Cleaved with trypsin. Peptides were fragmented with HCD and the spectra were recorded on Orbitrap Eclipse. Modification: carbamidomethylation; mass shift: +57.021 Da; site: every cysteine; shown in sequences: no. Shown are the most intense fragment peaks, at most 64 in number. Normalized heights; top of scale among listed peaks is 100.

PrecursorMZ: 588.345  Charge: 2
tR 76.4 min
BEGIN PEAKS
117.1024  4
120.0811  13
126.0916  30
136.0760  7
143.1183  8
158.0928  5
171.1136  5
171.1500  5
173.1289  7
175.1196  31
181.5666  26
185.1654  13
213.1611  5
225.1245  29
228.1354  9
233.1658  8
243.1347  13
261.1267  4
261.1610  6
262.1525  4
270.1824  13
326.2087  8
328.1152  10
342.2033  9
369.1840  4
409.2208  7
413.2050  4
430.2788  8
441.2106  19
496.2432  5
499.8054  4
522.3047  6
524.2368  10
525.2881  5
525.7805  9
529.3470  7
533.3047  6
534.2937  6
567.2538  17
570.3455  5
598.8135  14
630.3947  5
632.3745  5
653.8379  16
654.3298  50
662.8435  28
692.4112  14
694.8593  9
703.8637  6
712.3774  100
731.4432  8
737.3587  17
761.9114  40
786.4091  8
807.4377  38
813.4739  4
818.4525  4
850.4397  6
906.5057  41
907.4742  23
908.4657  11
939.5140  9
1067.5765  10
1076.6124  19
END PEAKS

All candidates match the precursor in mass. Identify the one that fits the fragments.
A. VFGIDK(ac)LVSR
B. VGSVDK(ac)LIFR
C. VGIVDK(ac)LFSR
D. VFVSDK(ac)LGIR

VGIVDK(ac)LFSR, listed as C.

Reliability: confident, 99%
Peaks accounted for: 120.08 is immonium F | 126.09 is immonium K(ac)-17 | 143.12 is immonium K(ac) | 158.09 is y1-17 | 175.12 is y1 | 262.15 is y2 | 270.18 is b3 | 409.22 is y3 | 522.30 is y4 | 692.41 is y5 | 807.44 is y6 | 906.51 is y7 | 1076.61 is y9